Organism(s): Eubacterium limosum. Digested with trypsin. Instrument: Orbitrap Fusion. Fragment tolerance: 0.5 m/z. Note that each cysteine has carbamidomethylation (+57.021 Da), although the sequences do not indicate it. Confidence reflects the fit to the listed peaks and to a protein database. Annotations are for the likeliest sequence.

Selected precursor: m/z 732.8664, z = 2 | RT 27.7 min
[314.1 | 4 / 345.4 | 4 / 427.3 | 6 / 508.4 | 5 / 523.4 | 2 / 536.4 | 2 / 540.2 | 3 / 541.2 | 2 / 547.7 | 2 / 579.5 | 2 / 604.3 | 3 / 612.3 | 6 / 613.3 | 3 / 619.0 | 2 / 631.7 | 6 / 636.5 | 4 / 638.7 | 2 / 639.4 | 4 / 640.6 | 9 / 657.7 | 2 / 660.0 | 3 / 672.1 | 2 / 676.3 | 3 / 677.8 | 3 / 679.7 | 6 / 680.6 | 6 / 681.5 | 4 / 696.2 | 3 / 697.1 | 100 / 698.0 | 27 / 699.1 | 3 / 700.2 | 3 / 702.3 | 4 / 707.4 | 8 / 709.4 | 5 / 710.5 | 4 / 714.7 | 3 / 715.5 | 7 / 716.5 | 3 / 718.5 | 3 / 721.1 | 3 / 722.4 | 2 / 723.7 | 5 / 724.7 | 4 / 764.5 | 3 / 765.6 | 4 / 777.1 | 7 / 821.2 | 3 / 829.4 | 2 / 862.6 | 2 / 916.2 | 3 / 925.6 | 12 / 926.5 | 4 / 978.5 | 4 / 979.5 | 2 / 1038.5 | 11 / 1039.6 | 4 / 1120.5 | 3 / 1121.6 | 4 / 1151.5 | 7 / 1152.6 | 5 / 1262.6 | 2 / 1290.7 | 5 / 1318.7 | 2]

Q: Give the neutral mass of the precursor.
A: The value is 1463.718 Da, the product of (m/z − 1.00728) and 2.

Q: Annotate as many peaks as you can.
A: 345.4: y3, 508.4: y4, 636.5: y5, 765.6: y6, 925.6: y7, 1038.5: y8, 1151.5: y9, 640.6: y10(2+), 314.1: b3, 427.3: b4, 700.2: b6, 829.4: b7, 1120.5: b9, 1290.7: b11, 523.4: b5-NH3, 926.5: y7 13C, 1039.6: y8 13C, 1152.6: y9 13C

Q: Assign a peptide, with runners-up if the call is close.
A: NAQLICEQYGIR [confident, 99%]